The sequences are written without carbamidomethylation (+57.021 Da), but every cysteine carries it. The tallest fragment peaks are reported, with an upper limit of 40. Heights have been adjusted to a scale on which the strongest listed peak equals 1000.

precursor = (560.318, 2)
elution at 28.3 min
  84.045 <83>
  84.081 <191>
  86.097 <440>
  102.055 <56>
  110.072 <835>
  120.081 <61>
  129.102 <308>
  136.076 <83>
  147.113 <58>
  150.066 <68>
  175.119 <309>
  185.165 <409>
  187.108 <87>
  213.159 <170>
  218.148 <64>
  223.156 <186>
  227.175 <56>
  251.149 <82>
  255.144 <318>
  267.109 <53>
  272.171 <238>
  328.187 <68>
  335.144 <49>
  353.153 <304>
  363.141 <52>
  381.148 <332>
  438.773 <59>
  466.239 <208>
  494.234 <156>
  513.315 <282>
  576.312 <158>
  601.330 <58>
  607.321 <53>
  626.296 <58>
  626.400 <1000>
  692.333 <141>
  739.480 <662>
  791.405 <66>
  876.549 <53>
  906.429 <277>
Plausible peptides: {"GGEHILLQPR": "99%"}
PTMs: none
Elemental formula: C49H82N16O14
Monoisotopic mass: 1118.6196 Da
Cleavages seen: 6 of 9
Assignments: imm. E-H2O 84.045, imm. L/I 86.097, imm. E 102.055, imm. H 110.072, y1 175.119, internal-HI-CO 223.156, internal-IL 227.175, internal-HI 251.149, y2-NH3 255.144, internal-EH 267.109, y2 272.171, b4-H2O 363.141, b4 381.148, y7^2 438.773, a5 466.239, b5 494.234, y4 513.315, b6 607.321, y5 626.400, y6 739.480, y7 876.549

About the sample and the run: The sample originates from Hyphomicrobium sp. MC8b. Cell pellets lysed in LDS buffer with bead beating; short SDS-PAGE, single gel band in-gel trypsin digestion; nanoLC C18 90-min gradient on Q Exactive HF, Top20 data-dependent HCD, label-free quantification. The sample: strain: MC8b; material: cells; medium: mineral minimal medium; time: exponential phase; genome: PRJEB40967. The proteins had been digested by trypsin. Analysis was carried out on Q Exactive HF.